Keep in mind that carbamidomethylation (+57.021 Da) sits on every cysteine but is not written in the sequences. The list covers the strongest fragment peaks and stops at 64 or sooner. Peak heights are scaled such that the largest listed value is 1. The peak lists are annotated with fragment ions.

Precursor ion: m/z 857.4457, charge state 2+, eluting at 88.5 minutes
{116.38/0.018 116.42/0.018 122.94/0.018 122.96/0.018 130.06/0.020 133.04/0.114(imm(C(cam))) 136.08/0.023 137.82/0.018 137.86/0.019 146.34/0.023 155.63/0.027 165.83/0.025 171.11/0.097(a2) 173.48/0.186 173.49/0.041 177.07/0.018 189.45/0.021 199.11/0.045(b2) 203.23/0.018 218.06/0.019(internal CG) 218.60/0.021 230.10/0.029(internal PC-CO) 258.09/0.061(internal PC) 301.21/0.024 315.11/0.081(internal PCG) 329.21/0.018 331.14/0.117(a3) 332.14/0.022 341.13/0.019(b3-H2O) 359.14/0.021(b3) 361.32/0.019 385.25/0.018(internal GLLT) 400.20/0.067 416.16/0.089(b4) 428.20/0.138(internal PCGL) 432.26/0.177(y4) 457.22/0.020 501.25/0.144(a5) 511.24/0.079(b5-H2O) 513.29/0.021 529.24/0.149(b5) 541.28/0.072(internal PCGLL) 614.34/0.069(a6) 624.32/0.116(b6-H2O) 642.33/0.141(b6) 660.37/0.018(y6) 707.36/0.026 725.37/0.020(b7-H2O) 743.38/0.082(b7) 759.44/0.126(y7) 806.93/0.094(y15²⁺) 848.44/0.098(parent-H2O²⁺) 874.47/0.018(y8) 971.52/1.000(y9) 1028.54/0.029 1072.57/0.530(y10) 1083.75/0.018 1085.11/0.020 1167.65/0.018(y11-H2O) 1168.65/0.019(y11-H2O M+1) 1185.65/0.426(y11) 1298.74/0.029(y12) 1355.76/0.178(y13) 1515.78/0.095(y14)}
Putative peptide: TPCGLLTPDVLDAVSR (99%)
Modified residues: only the fixed ones; Monoisotopic mass: 1712.8767 Da; Precursor error: +0.1 ppm; Share of listed intensity explained: 85%; Bonds covered: 11 of 15; Organism: Nitratidesulfovibrio vulgaris; Measured neutral mass: 1712.877 Da; Stretches of unproven order: L11-D12, A13-R16

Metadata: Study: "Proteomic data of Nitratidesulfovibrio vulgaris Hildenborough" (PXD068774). The sample was taken from Nitratidesulfovibrio vulgaris str. Hildenborough. Conditions of this sample: strain: Hildenborough DSM 644; material: whole cell pellet; treatment: no sulfamethoxazole; dose: 0 µM; medium: hydrogen, acetate, sulfate; time: day 31, late stationary phase; extract: tryptic digest of crude extract. Cleavage enzyme: trypsin. Acquisition: HCD on Orbitrap Fusion.